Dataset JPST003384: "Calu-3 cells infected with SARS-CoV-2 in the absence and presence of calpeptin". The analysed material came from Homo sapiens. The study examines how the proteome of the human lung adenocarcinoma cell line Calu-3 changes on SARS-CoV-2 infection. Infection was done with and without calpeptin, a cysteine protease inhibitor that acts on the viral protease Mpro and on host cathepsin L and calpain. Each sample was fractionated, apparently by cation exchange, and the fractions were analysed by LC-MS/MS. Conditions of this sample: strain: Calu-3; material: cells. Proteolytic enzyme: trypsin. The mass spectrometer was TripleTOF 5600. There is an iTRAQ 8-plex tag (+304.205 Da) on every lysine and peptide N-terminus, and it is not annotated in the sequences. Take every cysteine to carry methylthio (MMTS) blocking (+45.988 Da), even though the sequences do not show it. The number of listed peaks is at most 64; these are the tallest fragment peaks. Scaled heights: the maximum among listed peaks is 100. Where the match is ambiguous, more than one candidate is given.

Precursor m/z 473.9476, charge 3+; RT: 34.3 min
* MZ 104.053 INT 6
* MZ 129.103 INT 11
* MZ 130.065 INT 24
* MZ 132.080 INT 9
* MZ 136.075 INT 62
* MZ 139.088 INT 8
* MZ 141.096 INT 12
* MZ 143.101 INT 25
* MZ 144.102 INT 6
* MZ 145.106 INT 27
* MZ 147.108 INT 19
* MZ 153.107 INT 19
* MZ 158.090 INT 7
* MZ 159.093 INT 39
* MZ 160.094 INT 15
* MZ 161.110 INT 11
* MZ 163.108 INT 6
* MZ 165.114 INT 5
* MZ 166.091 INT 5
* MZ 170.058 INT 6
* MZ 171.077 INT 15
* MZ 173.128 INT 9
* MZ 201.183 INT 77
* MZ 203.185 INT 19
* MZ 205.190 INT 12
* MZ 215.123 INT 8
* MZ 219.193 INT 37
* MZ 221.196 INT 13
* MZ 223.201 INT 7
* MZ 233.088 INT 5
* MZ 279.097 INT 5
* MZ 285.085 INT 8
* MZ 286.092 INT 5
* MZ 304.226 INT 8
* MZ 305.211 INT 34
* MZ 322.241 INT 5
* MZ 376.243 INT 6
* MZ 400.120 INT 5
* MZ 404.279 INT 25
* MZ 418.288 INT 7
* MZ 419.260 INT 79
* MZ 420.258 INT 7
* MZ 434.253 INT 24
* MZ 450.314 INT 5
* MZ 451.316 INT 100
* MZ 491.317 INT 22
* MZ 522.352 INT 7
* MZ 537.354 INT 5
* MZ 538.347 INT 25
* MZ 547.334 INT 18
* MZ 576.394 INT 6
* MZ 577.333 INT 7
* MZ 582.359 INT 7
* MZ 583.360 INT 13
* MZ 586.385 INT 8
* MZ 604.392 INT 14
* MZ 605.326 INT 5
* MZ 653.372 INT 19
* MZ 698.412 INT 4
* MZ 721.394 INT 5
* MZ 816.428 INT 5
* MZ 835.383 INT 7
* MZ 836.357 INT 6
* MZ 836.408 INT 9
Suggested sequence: VSIYDSK
Probability correct: 0.99
Theoretical neutral mass: 1418.8231 Da
Precursor error: -1.5 ppm
Intensity explained: 29%
Cleavages seen: 5 of 6
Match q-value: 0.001
Protein's organism: Homo sapiens
Precursor neutral mass: 1418.821 Da
Assignments: 451.316 y1; 136.075 Y immonium; 305.211 tag ion; 538.347 y2; 404.279 b1; 653.372 y3; 604.392 b3; 586.385 b3-18; 576.394 a3; 816.428 y4